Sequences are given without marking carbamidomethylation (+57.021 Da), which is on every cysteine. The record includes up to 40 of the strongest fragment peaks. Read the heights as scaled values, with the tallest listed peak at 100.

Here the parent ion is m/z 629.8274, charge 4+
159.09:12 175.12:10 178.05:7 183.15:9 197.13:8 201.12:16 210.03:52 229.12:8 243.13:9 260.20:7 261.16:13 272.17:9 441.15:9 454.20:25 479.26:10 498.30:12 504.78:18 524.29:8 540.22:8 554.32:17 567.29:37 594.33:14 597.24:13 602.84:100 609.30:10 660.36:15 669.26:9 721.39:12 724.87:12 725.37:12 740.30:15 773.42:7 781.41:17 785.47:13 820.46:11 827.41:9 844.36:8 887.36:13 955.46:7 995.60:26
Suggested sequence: [Carbamyl]-ATTHIPYQLEDPVACLHVRPR (80%); or something else (20%)
Precursor neutral mass: 2515.280 Da
Peaks accounted for:
175.12: y1
272.17: y2
504.78: y8++
554.32: y9++
602.84: y10++
660.36: y11++
724.87: y12++
781.41: y13++
454.20: b4
567.29: b5
827.41: b7
955.46: b8
594.33: y10-NH3++
197.13: int(PV)
243.13: int(LE)
725.37: y12++ iso1

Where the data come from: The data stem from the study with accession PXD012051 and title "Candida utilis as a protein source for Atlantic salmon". Species of origin: Salmo salar. The digesting enzyme was trypsin. For these measurements the instrument was Q Exactive.